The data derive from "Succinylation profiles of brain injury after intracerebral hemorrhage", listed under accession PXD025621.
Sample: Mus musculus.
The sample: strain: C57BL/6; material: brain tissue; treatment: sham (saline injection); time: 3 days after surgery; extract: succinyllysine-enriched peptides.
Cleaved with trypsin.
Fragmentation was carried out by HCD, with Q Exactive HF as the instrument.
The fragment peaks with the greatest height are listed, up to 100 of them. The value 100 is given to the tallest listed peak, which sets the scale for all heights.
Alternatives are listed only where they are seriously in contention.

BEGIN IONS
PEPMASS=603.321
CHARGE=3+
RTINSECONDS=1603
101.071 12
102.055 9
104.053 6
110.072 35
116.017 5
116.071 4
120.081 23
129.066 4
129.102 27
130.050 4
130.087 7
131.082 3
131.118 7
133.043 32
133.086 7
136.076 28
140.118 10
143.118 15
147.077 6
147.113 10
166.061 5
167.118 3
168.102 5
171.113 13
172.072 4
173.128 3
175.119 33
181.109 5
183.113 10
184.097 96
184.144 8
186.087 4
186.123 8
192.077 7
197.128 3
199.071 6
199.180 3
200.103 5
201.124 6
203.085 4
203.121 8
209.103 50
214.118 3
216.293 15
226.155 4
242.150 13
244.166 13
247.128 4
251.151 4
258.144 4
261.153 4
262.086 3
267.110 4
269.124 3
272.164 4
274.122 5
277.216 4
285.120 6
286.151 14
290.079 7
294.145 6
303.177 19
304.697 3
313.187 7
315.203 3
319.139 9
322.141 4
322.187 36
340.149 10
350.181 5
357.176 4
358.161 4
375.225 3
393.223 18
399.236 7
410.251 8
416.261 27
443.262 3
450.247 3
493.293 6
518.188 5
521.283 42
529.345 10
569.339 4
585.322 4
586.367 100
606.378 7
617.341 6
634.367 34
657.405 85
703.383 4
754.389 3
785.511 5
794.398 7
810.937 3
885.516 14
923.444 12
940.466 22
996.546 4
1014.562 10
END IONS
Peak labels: [(101.07, "imm(Q)"), (102.06, "imm(E)"), (110.07, "imm(H)"), (129.07, "internal AG"), (133.04, "imm(C(cam))"), (143.12, "internal GL-CO"), (171.11, "internal GL"), (175.12, "y1"), (181.11, "a2"), (200.10, "internal AQ"), (209.10, "b2"), (242.15, "internal QL"), (251.15, "internal HI"), (262.09, "internal C[Carbamidomethyl]E-CO"), (274.12, "internal LC[Carbamidomethyl]"), (286.15, "y2-NH3"), (290.08, "internal C[Carbamidomethyl]E"), (303.18, "y2"), (313.19, "internal IAQ"), (322.19, "b3"), (340.15, "internal EK[Succinyl]-H2O"), (357.18, "internal K[Succinyl]AG"), (358.16, "internal EK[Succinyl]"), (393.22, "b4"), (399.24, "y3-NH3"), (416.26, "y3"), (443.26, "y7++"), (450.25, "internal HIAQ"), (518.19, "internal C[Carbamidomethyl]EK[Succinyl]"), (521.28, "b5"), (529.35, "y4"), (569.34, "y5-NH3"), (586.37, "y5"), (617.34, "b6-NH3"), (634.37, "b6"), (657.41, "y6"), (794.40, "b7"), (885.52, "y7"), (923.44, "b8"), (996.55, "y8-H2O"), (1014.56, "y8")]
Hits:
1. AHIAQLC[Carbamidomethyl]EK[Succinyl]AGLLQR (99%)
PTMs: carbamidomethylation on C7 and succinylation on K9
Intensity explained: 60%
Cleavages seen: 13 of 14
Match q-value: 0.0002
Neutral mass: 1806.941 Da
Order taken from the database: A1-H2